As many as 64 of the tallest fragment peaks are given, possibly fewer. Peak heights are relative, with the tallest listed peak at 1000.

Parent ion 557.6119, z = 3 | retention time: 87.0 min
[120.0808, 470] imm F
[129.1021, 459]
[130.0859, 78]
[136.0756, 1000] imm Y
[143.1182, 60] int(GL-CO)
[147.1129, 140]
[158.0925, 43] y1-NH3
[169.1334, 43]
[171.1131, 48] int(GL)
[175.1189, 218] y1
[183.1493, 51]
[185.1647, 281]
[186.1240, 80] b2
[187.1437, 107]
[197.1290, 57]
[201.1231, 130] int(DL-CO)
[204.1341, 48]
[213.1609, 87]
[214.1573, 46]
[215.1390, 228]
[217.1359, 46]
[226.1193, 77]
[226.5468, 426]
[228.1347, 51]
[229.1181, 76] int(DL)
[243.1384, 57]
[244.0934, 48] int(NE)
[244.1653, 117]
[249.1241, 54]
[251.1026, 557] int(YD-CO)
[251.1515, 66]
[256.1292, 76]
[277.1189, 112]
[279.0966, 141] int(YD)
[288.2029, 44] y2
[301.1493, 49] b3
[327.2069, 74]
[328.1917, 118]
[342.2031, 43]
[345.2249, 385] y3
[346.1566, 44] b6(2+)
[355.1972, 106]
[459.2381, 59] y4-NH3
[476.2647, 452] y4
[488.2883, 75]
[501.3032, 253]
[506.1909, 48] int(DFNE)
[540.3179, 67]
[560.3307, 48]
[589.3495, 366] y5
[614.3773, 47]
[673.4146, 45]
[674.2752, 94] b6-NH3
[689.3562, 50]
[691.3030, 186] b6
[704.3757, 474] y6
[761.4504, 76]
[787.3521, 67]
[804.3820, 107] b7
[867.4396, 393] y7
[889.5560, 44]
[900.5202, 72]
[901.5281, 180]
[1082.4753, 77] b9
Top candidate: GKDFNELYDLMGLR [99%]
Modifications: none
Elemental formula: C74H115N19O23S
Calculated mass: 1669.8134 Da
Precursor mass error: +0.3 ppm
Matched intensity: 58%
Cleavages seen: 10 of 13
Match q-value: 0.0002
Protein match: (P)ppGpp synthetase, RelA/SpoT family (Ferpe_1362, H9UD45)
Position in protein: 295-308
Taxon: Fervidobacterium pennivorans
Order not fixed by the main ion series: G1-K2, F4-E6

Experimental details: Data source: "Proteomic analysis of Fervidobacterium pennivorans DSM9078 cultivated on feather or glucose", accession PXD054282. Species of origin: Fervidobacterium pennivorans DSM 9078. The sample: strain: DSM 9078; genome: CP003260. The protease here was trypsin. Acquisition was done on Orbitrap Exploris 480.